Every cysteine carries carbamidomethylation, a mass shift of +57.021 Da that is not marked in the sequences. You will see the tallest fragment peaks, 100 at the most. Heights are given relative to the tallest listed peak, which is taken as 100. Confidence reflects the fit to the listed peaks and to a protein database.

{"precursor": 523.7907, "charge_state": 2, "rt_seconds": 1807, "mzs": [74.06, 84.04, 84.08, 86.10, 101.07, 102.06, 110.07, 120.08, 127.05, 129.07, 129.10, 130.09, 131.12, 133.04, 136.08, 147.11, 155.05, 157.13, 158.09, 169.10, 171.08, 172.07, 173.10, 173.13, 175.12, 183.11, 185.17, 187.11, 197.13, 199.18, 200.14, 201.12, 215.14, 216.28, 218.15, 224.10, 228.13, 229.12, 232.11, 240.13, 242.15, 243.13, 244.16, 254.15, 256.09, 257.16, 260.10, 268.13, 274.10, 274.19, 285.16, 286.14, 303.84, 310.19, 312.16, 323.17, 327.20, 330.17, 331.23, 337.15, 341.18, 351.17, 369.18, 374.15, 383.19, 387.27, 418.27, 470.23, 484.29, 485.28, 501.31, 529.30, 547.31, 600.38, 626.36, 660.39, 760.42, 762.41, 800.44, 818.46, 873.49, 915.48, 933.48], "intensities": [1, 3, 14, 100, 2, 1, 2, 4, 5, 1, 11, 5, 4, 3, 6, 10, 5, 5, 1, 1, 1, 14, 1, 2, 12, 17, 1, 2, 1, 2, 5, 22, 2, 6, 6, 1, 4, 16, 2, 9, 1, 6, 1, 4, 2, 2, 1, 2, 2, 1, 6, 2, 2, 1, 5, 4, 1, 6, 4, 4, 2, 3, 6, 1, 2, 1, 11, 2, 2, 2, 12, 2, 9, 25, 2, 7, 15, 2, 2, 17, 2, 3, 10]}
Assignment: IDTGIEASLK - near certain, 99%
Modified residues: none | Theoretical neutral mass: 1045.5655 Da | Intensity explained: 53% | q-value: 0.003 | From protein: Armadillo repeat-containing X-linked protein 5 (Armcx5, Q3UZB0) | Position in protein: 126-135 | Protein's organism: Mus musculus | Measured neutral mass: 1045.567 Da | Order not shown by the fragments: A7-L9
Fragment assignments:
imm(T): 74.06
imm(E-H2O): 84.04
imm(K-NH3): 84.08
imm(L/I): 86.10
imm(E): 102.06
y1-H2O: 129.10
y1-NH3: 130.09
y1: 147.11
a2: 201.12
int. IE-CO: 215.14
b2: 229.12
int. IE: 243.13
int. DTG-H2O: 256.09
int. DTG: 274.10
b3-H2O: 312.16
b3: 330.17
b4-H2O: 369.18
y4: 418.27
y5-H2O: 529.30
y5: 547.31
y6: 660.39
y8-H2O: 800.44
y8: 818.46
y9-H2O: 915.48
y9: 933.48

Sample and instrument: Species sampled: Mus musculus. Conditions of this sample: strain: C57BL/6; material: knee joint cartilage; health: osteoarthritis (anterior cruciate ligament transection). Proteolysis: trypsin. Instrument | Q Exactive HF.